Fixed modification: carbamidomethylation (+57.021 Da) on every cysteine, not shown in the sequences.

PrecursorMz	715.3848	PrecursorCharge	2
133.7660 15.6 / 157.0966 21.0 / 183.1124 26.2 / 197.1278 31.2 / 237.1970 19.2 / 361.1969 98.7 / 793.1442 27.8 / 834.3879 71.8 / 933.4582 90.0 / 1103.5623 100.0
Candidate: VGAVGLVWATDWR (prob. 90%)
Modifications: none | Precursor mass error: +2.6 ppm | Matched intensity: 76% | Source protein: Cytochrome b-c1 complex subunit 10 (Uqcr11, Q9CPX8) | Neutral mass: 1428.755 Da | Peptide ends: one end was not made by the enzyme | Residues whose order the peaks leave open: V1-G2, A3-V4, G5-L6, W8-D11, W12-R13
Matched peaks:
| m/z | ion |
|---|---|
| 361.1969 | y2 |
| 834.3879 | y6 |
| 933.4582 | y7 |
| 1103.5623 | y9 |
| 157.0966 | b2 |

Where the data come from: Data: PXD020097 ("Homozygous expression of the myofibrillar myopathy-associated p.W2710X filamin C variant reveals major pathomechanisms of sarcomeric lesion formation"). The sample is from Mus musculus. Sample conditions: material: soleus muscle fiber sarcoplasm, laser-microdissected; extract: tryptic digest. Protease: trypsin. The mass spectrometer used for acquisition was Q Exactive.